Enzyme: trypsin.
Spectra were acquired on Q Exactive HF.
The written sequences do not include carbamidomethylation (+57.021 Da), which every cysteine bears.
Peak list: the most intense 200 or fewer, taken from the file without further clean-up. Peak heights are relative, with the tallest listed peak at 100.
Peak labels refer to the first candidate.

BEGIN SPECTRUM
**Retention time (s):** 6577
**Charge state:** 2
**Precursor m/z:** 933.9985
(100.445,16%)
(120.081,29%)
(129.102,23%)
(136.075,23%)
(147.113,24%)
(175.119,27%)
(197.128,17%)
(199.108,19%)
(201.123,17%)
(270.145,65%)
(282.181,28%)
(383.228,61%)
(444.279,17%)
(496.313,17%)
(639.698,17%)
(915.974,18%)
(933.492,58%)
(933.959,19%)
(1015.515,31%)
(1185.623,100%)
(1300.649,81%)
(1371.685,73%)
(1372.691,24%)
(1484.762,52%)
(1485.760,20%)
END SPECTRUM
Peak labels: 175.119 y1 +R, 1015.515 y9, 1185.623 y11 +GL, 1300.649 y12 +D, 1371.685 y13 +A, 1484.762 y14 +L, 199.108 b2 +TP, 270.145 b3 +A, 383.228 b4 +L, 496.313 b5 +L, 282.181 PAL internal, 1372.691 y13 iso1, 1485.760 y14 iso1
Candidate peptides:
1. TPALLADGLANDVAEQLR (confidence 90%)
Formula: C80H135N23O28; Error: -1.2 ppm; Intensity explained: 68%; Bond coverage: 8 of 17; Observed mass: 1865.982 Da; Order not fixed by the main ion series: T1-P2, G8-L9, A10-L17